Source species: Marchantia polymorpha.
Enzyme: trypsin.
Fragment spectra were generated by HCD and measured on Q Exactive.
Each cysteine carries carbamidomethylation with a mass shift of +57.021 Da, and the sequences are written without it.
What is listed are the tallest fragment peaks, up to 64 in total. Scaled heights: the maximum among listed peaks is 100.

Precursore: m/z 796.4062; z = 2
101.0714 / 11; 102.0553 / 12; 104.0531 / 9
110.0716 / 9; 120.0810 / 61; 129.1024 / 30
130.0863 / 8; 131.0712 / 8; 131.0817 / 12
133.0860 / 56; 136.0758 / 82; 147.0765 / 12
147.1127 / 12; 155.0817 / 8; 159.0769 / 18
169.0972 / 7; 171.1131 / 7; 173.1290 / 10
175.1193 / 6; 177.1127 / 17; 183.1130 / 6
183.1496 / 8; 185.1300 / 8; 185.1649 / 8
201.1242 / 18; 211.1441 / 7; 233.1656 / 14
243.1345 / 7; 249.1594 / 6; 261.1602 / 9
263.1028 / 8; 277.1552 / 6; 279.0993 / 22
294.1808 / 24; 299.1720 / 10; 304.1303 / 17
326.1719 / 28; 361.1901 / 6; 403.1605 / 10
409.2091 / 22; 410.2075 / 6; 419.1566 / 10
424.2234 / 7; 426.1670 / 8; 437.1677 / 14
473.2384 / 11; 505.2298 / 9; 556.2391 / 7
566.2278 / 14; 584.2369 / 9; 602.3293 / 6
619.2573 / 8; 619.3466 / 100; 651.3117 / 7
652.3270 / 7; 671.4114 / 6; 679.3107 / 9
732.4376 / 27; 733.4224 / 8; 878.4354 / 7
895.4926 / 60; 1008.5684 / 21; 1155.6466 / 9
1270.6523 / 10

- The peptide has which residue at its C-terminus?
  Residue: lysine (K).

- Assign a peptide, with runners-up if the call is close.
  GTYDFIYLPIDFK - confident, 99%

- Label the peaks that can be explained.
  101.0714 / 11 ?; 102.0553 / 12 ?; 104.0531 / 9 ?
110.0716 / 9 ?; 120.0810 / 61 imm(F); 129.1024 / 30 y1-H2O+
130.0863 / 8 y1-NH3+; 131.0712 / 8 ?; 131.0817 / 12 a2+
133.0860 / 56 ?; 136.0758 / 82 imm(Y); 147.0765 / 12 ?
147.1127 / 12 y1+; 155.0817 / 8 ?; 159.0769 / 18 b2+
169.0972 / 7 ?; 171.1131 / 7 ?; 173.1290 / 10 ?
175.1193 / 6 ?; 177.1127 / 17 ?; 183.1130 / 6 ?
183.1496 / 8 internal LP-CO; 185.1300 / 8 ?; 185.1649 / 8 ?
201.1242 / 18 ?; 211.1441 / 7 internal LP; 233.1656 / 14 internal FI-CO
243.1345 / 7 ?; 249.1594 / 6 ?; 261.1602 / 9 internal FI
263.1028 / 8 internal DF; 277.1552 / 6 y2-NH3+; 279.0993 / 22 internal YD
294.1808 / 24 y2+; 299.1720 / 10 ?; 304.1303 / 17 b3-H2O+
326.1719 / 28 internal PID; 361.1901 / 6 ?; 403.1605 / 10 ?
409.2091 / 22 y3+; 410.2075 / 6 ?; 419.1566 / 10 b4-H2O+
424.2234 / 7 internal FIY; 426.1670 / 8 internal YDF; 437.1677 / 14 b4+
473.2384 / 11 internal PIDF; 505.2298 / 9 ?; 556.2391 / 7 a5+
566.2278 / 14 b5-H2O+; 584.2369 / 9 b5+; 602.3293 / 6 ?
619.2573 / 8 ?; 619.3466 / 100 y5+; 651.3117 / 7 ?
652.3270 / 7 ?; 671.4114 / 6 ?; 679.3107 / 9 b6-H2O+
732.4376 / 27 y6+; 733.4224 / 8 ?; 878.4354 / 7 ?
895.4926 / 60 y7+; 1008.5684 / 21 y8+; 1155.6466 / 9 y9+
1270.6523 / 10 ?

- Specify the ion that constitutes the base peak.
  Peak m/z 619.3466 -> y5+: the last 5 residues (PIDFK), charge 1+.

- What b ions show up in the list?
  b2, b4 and b5.